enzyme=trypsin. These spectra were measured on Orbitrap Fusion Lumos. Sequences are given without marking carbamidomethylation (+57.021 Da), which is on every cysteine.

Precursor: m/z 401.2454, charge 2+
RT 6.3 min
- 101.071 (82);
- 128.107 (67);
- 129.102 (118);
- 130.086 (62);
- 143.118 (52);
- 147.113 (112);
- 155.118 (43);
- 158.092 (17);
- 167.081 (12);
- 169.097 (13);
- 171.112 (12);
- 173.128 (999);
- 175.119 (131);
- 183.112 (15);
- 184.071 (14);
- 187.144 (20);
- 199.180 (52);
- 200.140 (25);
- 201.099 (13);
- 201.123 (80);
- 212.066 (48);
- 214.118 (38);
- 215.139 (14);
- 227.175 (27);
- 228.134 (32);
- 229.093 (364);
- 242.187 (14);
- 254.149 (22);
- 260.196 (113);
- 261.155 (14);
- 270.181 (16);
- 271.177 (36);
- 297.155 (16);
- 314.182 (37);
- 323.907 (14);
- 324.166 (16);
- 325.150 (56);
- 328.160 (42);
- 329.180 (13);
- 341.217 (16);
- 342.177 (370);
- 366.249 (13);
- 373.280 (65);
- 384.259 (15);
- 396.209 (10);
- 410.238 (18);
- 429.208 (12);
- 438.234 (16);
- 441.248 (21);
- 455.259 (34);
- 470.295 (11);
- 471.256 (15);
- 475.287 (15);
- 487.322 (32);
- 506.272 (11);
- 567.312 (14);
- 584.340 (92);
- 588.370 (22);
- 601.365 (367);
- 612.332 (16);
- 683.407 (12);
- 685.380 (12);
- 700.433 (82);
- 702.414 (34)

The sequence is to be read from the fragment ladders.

Precursor m/z 401.2454 at 2+ works out to 800.476 Da neutral mass.

We read the y series from the C-terminus, starting from water plus a proton (19.018):
y1 147.113: +128.095 = K
y2 260.196: +113.083 = L/I
y3 373.280: +113.084 = L/I
y4 487.322: +114.042 = N
y5 601.365: +114.043 = N
y6 700.433: +99.068 = V
Last y ion to MH+: 101.05 = T

For the b series, read from the N-terminus and start from a proton (1.007):
b2 201.123: +200.116 = a gap, perhaps L/I + S, or T + V
b4 429.208: +228.085 = a gap, perhaps M + P, or N + N
Step from the last b ion to MH+ less water: 354.26 = residues left unassigned

Peptide matched to the spectrum: TVNNLLK, computed mass 800.476 Da. The masses do not tell L from I, so that choice is not read from the ladders.

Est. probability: 99%
Annotation: 129.102 is y1-H2O, 130.086 is y1-NH3, 147.113 is y1, 173.128 is a2, 183.112 is b2-H2O, 199.180 is int. LL-CO, 200.140 is int. NL-CO, 201.099 is int. NN-CO, 201.123 is b2, 214.118 is int. VN, 227.175 is int. LL, 228.134 is int. NL, 229.093 is int. NN, 242.187 is y2-H2O, 260.196 is y2, 297.155 is b3-H2O, 328.160 is int. VNN, 341.217 is int. NLL, 342.177 is int. NNL, 373.280 is y3, 429.208 is b4, 455.259 is int. NNLL, 470.295 is y4-NH3, 487.322 is y4, 584.340 is y5-NH3, 601.365 is y5, 683.407 is y6-NH3, 700.433 is y6